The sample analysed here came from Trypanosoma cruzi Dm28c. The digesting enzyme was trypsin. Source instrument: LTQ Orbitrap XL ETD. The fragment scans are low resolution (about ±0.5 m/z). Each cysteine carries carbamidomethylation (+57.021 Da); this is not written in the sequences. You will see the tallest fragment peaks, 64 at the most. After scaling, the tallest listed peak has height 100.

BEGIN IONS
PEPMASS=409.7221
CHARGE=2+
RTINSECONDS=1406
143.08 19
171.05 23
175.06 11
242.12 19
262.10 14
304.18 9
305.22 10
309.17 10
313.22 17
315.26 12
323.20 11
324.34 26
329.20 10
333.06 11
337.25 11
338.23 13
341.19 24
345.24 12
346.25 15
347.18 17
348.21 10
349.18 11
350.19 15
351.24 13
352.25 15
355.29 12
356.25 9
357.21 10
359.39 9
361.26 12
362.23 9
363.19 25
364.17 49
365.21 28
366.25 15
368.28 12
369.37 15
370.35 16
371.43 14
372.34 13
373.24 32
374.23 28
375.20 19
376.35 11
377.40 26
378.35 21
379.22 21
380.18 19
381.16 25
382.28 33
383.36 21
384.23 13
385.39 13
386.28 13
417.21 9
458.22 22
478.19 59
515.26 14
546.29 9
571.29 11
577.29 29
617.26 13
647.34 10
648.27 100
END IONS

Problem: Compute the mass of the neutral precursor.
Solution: Evaluating 2 × (m/z − 1.00728) gives 817.430 Da.

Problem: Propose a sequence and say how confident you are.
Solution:
  AVAVSESR (0.99)

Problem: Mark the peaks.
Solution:
- a2, 143.08
- b2, 171.05
- y1, 175.06
- b3, 242.12
- y2, 262.10
- b4-H2O, 323.20
- b4, 341.19
- y4, 478.19
- y5, 577.29
- y6, 648.27